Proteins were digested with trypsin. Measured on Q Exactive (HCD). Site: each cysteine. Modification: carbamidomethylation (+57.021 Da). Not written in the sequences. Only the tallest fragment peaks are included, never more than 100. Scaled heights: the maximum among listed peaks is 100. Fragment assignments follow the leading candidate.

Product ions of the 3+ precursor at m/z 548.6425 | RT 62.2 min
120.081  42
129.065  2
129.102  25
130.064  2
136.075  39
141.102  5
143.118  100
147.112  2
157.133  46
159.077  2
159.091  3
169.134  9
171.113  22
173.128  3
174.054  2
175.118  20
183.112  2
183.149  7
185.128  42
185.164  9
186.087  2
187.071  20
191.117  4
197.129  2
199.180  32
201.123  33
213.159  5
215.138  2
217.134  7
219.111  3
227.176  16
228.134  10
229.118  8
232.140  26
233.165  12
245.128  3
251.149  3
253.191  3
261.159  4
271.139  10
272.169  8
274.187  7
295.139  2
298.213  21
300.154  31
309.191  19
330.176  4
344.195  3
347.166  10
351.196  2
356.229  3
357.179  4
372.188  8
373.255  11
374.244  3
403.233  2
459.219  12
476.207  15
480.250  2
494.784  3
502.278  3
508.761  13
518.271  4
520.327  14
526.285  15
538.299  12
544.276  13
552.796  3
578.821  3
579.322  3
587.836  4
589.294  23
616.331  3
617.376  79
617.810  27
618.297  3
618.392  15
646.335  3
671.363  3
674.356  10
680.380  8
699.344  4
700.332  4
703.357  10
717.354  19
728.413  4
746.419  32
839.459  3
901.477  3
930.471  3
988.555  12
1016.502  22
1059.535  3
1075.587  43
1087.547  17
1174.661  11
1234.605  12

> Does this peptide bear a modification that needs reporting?
Yes. Modification entry: a diglycine remnant of ubiquitin on K8.

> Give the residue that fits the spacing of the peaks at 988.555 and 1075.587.
The difference is 87.032, which corresponds to serine (S), residue mass 87.032.

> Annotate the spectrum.
120.081 -> imm. F, 143.118 -> a2+, 171.113 -> b2+, 175.118 -> y1+, 228.134 -> b3+, 274.187 -> y2+, 300.154 -> int IGE, 309.191 -> y5++, 344.195 -> int PFV, 356.229 -> y3-NH3+, 357.179 -> b4+, 373.255 -> y3+, 459.219 -> int SK[GG]E, 494.784 -> y7++, 520.327 -> y4+, 538.299 -> y8++, 578.821 -> y9-H2O++, 579.322 -> y9-NH3++, 587.836 -> y9++, 617.376 -> y5+, 728.413 -> y6-H2O+, 746.419 -> y6+, 988.555 -> y7+, 1075.587 -> y8+, 1174.661 -> y9+

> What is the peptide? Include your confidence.
  GIGELVSK[GG]EPFVVR, probability 99%